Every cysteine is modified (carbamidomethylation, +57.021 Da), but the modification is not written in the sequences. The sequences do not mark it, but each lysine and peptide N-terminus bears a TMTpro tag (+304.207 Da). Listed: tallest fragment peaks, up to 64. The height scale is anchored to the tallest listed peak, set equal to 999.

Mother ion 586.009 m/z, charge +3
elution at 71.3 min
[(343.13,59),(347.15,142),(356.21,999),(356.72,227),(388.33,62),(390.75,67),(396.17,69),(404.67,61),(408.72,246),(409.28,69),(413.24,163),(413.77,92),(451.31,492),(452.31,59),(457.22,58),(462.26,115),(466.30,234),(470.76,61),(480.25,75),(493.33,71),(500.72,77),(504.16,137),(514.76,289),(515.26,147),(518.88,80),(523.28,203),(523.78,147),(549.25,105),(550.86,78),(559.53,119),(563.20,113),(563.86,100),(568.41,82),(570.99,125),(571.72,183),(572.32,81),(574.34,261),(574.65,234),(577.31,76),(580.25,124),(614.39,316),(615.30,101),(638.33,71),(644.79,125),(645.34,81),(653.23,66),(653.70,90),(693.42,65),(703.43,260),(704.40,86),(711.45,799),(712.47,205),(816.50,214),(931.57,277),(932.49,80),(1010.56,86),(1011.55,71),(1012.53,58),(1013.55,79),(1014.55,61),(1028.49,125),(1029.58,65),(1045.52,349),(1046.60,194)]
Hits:
1. TSPLLDNPYK: 0.99
Modified residues: only the fixed ones; Molecular formula: C68[13C]14H132N14[15N]4O23; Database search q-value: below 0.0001; Measured neutral mass: 1755.005 Da; Order not shown by the fragments: T1-S2, P3-L4
Ions assigned:
mz,ion
451.31,y1
614.39,y2
711.45,y3
356.21,y3(2+)
413.24,y4(2+)
470.76,y5(2+)
493.33,b2
703.43,b4
816.50,b5
408.72,b5(2+)
931.57,b6
466.30,b6(2+)
1045.52,b7
523.28,b7(2+)
571.72,b8(2+)
693.42,y3-18
457.22,b6-18(2+)
580.25,precursor-18(3+)
452.31,y1 isotope
615.30,y2 isotope
704.40,b4 isotope
712.47,y3 isotope
932.49,b6 isotope
1046.60,b7 isotope

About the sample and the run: Sample organism: Streptomyces formicae. Experimental condition: material: whole-cell biomass; medium: SFM agar; time: 5 days growth. For digestion, trypsin was used. The instrument in this experiment was Orbitrap Eclipse; ions were fragmented by CID. Fragment tolerance: 0.5 m/z.